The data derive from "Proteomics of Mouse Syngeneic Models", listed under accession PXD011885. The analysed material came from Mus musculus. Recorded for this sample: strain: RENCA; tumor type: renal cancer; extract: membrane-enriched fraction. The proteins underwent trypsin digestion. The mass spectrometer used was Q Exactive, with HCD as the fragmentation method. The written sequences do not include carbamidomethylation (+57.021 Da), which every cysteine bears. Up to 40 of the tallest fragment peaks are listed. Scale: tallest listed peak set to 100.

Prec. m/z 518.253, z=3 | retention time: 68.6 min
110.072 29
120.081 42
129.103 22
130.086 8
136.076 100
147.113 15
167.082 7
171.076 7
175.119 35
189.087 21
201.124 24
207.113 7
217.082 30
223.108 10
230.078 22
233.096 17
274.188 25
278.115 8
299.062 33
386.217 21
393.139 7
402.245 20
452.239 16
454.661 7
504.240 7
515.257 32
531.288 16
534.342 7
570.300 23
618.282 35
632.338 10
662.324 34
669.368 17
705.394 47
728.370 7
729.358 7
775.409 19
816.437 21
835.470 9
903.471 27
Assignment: GSYNDLSFVTHANK
Confidence in the match: 90%
Mods: none
Chemical formula: C68H101N19O23
Calculated mass: 1551.7318 Da
Share of listed intensity explained: 38%
Backbone bonds with an ion: 5 of 13
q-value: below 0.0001
Protein match: Phosphatidylserine decarboxylase proenzyme, mitochondrial (Pisd, Q8BSF4)
Protein positions: 344-357
Measured neutral mass: 1551.737 Da
Residues whose order the peaks leave open: G1-L6, T10-N13
Annotation:
147.113	y_1
570.300	y_5
669.368	y_6
816.437	y_7
903.471	y_8
452.239	y_8^2
129.103	y_1-18
130.086	y_1-17
393.139	internal YND
110.072	imm H
120.081	imm F
136.076	imm Y